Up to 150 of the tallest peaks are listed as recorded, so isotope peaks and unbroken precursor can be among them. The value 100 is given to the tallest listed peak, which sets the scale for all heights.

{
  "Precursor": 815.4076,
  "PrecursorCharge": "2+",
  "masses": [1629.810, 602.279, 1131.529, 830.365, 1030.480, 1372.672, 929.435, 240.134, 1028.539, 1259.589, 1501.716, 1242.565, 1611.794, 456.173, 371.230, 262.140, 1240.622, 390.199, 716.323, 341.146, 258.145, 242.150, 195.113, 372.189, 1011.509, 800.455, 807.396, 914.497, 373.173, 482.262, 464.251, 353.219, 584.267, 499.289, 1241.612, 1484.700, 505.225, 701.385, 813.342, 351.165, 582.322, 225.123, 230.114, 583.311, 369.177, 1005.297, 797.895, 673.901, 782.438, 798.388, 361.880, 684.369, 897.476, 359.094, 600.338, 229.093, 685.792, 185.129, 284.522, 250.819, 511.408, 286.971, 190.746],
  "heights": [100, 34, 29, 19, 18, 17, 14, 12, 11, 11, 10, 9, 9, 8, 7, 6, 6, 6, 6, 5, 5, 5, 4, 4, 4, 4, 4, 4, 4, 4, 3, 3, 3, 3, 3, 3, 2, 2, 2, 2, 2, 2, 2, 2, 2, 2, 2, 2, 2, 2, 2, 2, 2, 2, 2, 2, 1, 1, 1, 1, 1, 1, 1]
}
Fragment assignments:
  262.140 y2
  390.199 y3
  505.225 y4
  602.279 y5
  716.323 y6
  830.365 y7
  929.435 y8
  1030.480 y9
  1131.529 y10
  1259.589 y11
  1372.672 y12
  1501.716 y13
  258.145 b2
  371.230 b3
  499.289 b4
  600.338 b5
  701.385 b6
  800.455 b7
  914.497 b8
  1028.539 b9
  1240.622 b11
  372.189 y3-H2O
  373.173 y3-NH3
  584.267 y5-H2O
  813.342 y7-NH3
  1242.565 y11-NH3
  1484.700 y13-NH3
  240.134 b2-H2O
  353.219 b3-H2O
  482.262 b4-NH3
  582.322 b5-H2O
  583.311 b5-NH3
  782.438 b7-H2O
  897.476 b8-NH3
  1011.509 b9-NH3
  1629.810 precursor
  229.093 int(NN)
  230.114 int(QT)
  242.150 int(LQ)
  341.146 int(PDQ)
  456.173 int(PDQD)
Putative peptide: KELQTTVNNPDQDK
Probability: 99%
Mass error: +0.0 ppm; Protein match: Coatomer subunit beta (SEC26, P41810); Location: 363-376; Organism: Saccharomyces cerevisiae

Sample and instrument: The sample was sourced from Saccharomyces cerevisiae. Conditions of this sample: material: affinity pull-down eluate. Digestion: trypsin. The instrument was Orbitrap Fusion Lumos. Where isotope peaks gave a fragment's charge, it was converted to its singly charged m/z.